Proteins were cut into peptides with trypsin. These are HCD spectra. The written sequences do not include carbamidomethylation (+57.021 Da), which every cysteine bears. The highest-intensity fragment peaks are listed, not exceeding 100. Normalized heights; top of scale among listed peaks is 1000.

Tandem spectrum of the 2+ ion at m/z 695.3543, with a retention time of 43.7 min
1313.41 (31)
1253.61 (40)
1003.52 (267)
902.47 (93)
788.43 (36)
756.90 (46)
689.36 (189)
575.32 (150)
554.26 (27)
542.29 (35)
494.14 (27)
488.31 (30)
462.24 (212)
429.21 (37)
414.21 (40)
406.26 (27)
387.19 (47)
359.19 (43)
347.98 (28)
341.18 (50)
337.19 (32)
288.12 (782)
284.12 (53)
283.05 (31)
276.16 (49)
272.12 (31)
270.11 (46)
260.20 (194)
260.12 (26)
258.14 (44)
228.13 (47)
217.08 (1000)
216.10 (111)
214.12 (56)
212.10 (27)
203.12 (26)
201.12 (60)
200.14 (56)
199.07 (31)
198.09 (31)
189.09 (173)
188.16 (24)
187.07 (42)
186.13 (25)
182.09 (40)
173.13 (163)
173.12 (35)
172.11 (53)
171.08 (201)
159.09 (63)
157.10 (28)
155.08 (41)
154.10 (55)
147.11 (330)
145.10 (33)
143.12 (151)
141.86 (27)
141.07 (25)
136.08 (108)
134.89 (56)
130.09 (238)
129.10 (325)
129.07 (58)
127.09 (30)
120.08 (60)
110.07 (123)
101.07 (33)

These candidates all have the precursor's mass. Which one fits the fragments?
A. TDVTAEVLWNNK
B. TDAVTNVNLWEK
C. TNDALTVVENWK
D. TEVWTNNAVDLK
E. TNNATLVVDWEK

Result: B, TDAVTNVNLWEK. Matched b and y fragment ions: 3 for A, 11 for B, 2 for C, 2 for D and 4 for E.

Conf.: secure
Ions assigned: y1+ = 147.11, y2+ = 276.16, y3+ = 462.24, y4+ = 575.32, y5+ = 689.36, y6+ = 788.43, y7+ = 902.47, y8+ = 1003.52, b2+ = 217.08, b3+ = 288.12, b4+ = 387.19, y1-H2O+ = 129.10, y1-NH3+ = 130.09, y2-H2O+ = 258.14, b2-H2O+ = 199.07, b3-H2O+ = 270.11, a2+ = 189.09, a3+ = 260.12, a4+ = 359.19, internal VT-CO = 173.13, internal NV-CO = 186.13, internal DA = 187.07, internal TN-H2O = 198.09, internal NL-CO = 200.14, internal VT = 201.12, internal NV = 214.12, internal TN = 216.10, internal NL = 228.13, internal NLW = 414.21, internal LWE = 429.21, imm(W) = 159.09